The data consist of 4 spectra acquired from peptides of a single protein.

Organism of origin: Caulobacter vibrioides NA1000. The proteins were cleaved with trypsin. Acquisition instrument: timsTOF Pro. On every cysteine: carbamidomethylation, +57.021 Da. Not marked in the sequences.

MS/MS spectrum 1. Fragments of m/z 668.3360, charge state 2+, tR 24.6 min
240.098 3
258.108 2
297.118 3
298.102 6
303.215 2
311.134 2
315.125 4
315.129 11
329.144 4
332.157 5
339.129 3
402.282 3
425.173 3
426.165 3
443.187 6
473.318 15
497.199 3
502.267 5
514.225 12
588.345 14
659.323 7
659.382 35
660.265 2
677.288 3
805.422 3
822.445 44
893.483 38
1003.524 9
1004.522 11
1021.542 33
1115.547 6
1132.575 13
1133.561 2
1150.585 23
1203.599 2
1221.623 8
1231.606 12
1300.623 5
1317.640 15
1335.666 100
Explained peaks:
303.215,y2
402.282,y3
473.318,y4
588.345,y5
659.382,y6
822.445,y7
893.483,y8
1021.542,y9
1150.585,y10
1221.623,y11
315.129,b3
443.187,b4
514.225,b5
677.288,b6
805.422,y7-17
1003.524,y9-18
1004.522,y9-17
502.267,y9-18^2+
1132.575,y10-18
1133.561,y10-17
297.118,b3-18
298.102,b3-17
425.173,b4-18
426.165,b4-17
497.199,b5-17
660.265,b6-17
1335.666,precursor
240.098,internal EQ-18
258.108,internal EQ
311.134,internal AEQ-18
329.144,internal AEQ
Proposed sequence: NAEQAYADAVKR (firm)

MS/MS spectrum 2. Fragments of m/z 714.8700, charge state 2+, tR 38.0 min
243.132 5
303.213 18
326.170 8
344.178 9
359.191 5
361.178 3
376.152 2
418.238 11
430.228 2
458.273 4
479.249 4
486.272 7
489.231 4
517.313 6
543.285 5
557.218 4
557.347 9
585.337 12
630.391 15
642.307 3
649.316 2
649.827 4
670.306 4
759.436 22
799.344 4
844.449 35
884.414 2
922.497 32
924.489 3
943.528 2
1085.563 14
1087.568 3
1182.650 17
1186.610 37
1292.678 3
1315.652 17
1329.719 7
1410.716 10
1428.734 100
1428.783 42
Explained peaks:
303.213,y2
418.238,y3
517.313,y4
630.391,y5
759.436,y6
922.497,y7
1085.563,y8
543.285,y8^2+
1186.610,y9
1315.652,y10
243.132,b2
344.178,b3
670.306,b5
799.344,b6
649.316,y10-18^2+
326.170,b3-18
489.231,b4-18
642.307,a5
1428.734,precursor
Proposed sequence: IETYYELVDKR (firm)

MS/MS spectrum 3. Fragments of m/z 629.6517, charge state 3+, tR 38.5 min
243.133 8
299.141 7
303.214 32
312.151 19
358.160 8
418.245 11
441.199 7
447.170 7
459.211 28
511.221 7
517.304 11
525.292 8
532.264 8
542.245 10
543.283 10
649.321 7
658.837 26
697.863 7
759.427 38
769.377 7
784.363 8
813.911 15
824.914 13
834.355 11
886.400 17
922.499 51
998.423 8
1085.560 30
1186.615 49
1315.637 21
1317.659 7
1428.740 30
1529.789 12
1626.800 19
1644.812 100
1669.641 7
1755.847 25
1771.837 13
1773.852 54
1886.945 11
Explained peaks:
303.214,y2
418.245,y3
517.304,y4
759.427,y6
922.499,y7
1085.560,y8
543.283,y8^2+
1186.615,y9
1315.637,y10
1428.740,y11
1529.789,y12
1644.812,y13
1773.852,y14
243.133,b2
358.160,b3
459.211,b4
649.321,y10-18^2+
1626.800,y13-18
813.911,y13-18^2+
1755.847,y14-18
441.199,b4-18
784.363,b7-18
1886.945,precursor
Proposed sequence: LQ[+0.9840]DTIETYYELVDKR (good)

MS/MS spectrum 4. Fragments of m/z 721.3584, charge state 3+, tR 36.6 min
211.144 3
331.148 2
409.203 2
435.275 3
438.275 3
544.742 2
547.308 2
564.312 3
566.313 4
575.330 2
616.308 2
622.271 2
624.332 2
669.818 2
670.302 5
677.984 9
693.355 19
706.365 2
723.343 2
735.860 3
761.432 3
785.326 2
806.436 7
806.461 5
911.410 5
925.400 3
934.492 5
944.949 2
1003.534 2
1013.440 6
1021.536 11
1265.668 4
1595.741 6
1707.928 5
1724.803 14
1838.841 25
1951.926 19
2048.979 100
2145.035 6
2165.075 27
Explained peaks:
435.275,y3
564.312,y4
693.355,y5
806.436,y6
934.492,y7
1021.536,y8
1595.741,y13
1724.803,y14
1838.841,y15
1951.926,y16
2048.979,y17
211.144,b2
438.275,b4
1013.440,b9
1003.534,y8-18
566.313,y9-18^2+
911.410,y15-17^2+
669.818,b12-18^2+
670.302,b12-17^2+
Proposed sequence: IPLNESQ[+0.9840]DDKSQIEEFIR (good)

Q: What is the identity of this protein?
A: 4-hydroxyphenylpyruvate dioxygenase (CCNA_02616, A0A0H3CB33).

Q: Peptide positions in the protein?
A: NAEQAYADAVKR (88-99), IPLNESQDDKSQIEEFIR (216-233), LQDTIETYYELVDKR (264-278), IETYYELVDKR (268-278).

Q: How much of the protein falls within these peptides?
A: Residues covered: 45; residues in the protein: 357; coverage: 13%.